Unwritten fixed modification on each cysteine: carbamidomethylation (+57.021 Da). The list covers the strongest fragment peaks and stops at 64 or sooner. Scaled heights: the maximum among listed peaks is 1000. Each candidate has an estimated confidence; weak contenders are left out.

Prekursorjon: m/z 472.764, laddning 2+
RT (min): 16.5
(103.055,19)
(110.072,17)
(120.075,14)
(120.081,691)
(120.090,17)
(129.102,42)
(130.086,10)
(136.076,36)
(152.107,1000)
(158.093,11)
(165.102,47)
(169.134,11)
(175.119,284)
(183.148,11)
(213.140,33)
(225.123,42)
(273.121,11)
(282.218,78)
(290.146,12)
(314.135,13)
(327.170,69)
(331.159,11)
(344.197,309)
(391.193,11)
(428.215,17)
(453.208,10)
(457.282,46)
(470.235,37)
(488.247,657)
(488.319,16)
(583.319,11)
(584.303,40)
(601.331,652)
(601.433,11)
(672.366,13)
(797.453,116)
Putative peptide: FK[Crotonyl]LPTDR
Confidence: secure, 99%
Molecular formula: C44H69N11O12
Share of listed intensity explained: 67%
Cleavages seen: 6 of 6
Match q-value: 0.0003
Protein: Universal stress protein F (uspF, P0A4P7)
Protein positions: 79-85
Organism: Escherichia coli
Observed mass: 943.513 Da
Fragment ions: immonium F (120.081) | y1-17 (158.093) | y1 (175.119) | y2-17 (273.121) | y2 (290.146) | PTD internal (314.135) | b2-17 (327.170) | b2 (344.197) | y3 (391.193) | b3 (457.282) | y4-18 (470.235) | y4 (488.247) | y5-18 (583.319) | y5-17 (584.303) | y5 (601.331) | y6 (797.453)

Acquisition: Sample species: Escherichia coli. Sample details: material: whole-cell protein; genotype: wild type; extract: crotonyl-lysine peptide enrichment. Protein cleavage by trypsin. Instrument: Q Exactive; fragmentation: HCD.